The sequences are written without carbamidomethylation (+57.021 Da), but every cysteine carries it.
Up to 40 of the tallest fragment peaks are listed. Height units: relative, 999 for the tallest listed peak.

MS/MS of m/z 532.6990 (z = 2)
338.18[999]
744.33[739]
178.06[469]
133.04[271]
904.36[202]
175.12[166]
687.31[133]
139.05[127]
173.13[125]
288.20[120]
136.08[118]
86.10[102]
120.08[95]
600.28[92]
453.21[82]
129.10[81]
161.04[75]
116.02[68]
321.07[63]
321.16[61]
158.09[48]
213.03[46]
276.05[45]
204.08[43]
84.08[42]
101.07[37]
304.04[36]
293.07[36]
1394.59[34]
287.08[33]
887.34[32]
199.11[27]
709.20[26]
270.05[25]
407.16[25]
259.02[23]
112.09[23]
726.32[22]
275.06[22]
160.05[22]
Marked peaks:
mz,ion
175.12,y(1)
338.18,y(2)
453.21,y(3)
600.28,y(4)
687.31,y(5)
744.33,y(6)
904.36,y(7)
321.07,b(2)
158.09,y(1)-NH3
321.16,y(2)-NH3
726.32,y(6)-H2O
887.34,y(7)-NH3
709.20,b(6)-H2O
133.04,a(1)
293.07,a(2)
407.16,GSFD internal
112.09,immonium R-NH3
120.08,immonium F
136.08,immonium Y
Candidate sequences:
#1 CCGSFDYR [near certain, 99%]
Modified residues: only the fixed ones; Share of listed intensity explained: 67%; Bonds covered: 7 of 7; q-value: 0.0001; Organism: Schistosoma mansoni; Observed mass: 1063.383 Da; Residues whose order the peaks leave open: none

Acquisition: The origin of the sample is Schistosoma mansoni. Dissected worm fragments were sonicated, denatured with RapiGest, reduced, alkylated and trypsin-digested; 700 ng of peptides per run were separated over a 90 min gradient on a Q Exactive HF in positive mode with Top16 DDA. Conditions of this sample: material: esophageal fragment of adult worm; time: adult, 45 days after mouse infection. Digestion enzyme: trypsin. The instrument used was Q Exactive HF.